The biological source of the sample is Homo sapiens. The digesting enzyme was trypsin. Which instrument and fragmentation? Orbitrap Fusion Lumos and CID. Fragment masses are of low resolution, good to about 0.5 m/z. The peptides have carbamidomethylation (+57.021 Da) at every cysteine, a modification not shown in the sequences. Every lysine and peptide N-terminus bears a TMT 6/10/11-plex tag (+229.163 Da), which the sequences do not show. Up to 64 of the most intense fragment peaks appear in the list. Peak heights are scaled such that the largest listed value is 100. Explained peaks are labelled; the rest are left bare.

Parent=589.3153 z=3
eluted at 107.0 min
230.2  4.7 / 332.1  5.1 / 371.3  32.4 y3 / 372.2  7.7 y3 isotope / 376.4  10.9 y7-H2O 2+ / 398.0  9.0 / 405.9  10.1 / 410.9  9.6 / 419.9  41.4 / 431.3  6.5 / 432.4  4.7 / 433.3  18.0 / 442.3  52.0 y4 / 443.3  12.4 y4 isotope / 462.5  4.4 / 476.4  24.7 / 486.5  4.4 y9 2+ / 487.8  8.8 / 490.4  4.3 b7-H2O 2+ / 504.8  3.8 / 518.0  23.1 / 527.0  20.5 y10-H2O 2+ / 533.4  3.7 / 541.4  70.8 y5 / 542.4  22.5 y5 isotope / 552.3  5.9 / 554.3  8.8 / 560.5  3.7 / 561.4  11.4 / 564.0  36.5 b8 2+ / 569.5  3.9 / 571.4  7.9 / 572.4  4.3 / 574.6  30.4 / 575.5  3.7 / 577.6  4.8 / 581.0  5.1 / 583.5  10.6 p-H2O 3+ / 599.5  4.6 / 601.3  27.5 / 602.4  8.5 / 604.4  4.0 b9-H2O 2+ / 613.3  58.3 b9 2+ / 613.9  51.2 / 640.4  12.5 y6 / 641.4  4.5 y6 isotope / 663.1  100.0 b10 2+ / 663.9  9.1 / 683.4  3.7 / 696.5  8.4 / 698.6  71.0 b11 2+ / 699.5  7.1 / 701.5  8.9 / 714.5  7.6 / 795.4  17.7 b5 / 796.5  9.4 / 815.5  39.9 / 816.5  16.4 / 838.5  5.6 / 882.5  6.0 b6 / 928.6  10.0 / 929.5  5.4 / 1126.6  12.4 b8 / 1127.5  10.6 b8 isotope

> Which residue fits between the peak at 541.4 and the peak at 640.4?
Taking the difference yields 99.0, in agreement with valine (V), residue mass 99.1.

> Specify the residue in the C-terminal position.
R, arginine.

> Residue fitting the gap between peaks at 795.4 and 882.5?
Gap 87.1: serine (S), residue mass 87.0.

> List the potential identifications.
FGDFVSDEVVAPVR
Chance of being right: 0.99
Competing matches: none

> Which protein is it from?
TATA-binding protein-associated factor 172 (BTAF1, O14981), residues 355 to 368.